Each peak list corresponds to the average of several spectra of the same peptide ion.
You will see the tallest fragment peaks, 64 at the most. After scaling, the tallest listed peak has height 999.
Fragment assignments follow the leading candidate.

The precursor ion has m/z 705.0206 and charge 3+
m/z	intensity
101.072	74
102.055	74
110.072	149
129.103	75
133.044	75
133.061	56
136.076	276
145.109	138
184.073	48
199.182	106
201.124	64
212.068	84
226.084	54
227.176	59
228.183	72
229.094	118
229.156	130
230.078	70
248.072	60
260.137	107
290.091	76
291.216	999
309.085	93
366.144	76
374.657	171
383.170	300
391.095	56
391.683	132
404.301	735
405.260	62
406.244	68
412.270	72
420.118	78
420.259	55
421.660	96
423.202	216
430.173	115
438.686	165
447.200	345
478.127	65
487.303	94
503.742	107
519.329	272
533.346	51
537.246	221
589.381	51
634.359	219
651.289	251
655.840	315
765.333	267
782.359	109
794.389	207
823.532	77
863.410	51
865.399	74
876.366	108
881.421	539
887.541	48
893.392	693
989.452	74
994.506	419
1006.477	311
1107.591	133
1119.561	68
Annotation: {"291.216": "y1", "404.301": "y2", "519.329": "y3", "634.359": "y4", "794.389": "y5", "881.421": "y6", "994.506": "y7", "1107.591": "y8", "260.137": "b1", "423.202": "b2", "537.246": "b3", "651.289": "b4", "765.333": "b5", "893.392": "b6", "1006.477": "b7", "1119.561": "b8", "863.410": "y6-H2O", "876.366": "b6-NH3", "989.452": "b7-NH3", "865.399": "a6", "199.182": "int LI-CO", "201.124": "int IS", "227.176": "int LI", "229.094": "int NN", "248.072": "int SC[Carbamidomethyl]", "391.095": "int C[Carbamidomethyl]DD", "478.127": "int SC[Carbamidomethyl]DD", "101.072": "imm. Q", "133.044": "imm. C(cam)", "136.076": "imm. Y", "145.109": "tag ion"}
Top candidate: [iTRAQ4plex]-DYNNNQLIISC[Carbamidomethyl]DDLK[iTRAQ4plex]
Conf.: confident
Calculated monoisotopic mass: 2112.0401 Da | Intensity explained: 66% | Cleavages seen: 14 of 14 | Residues the ladder does not order: none

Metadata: Taxonomy: Plasmodium falciparum. Fragmentation mode: HCD.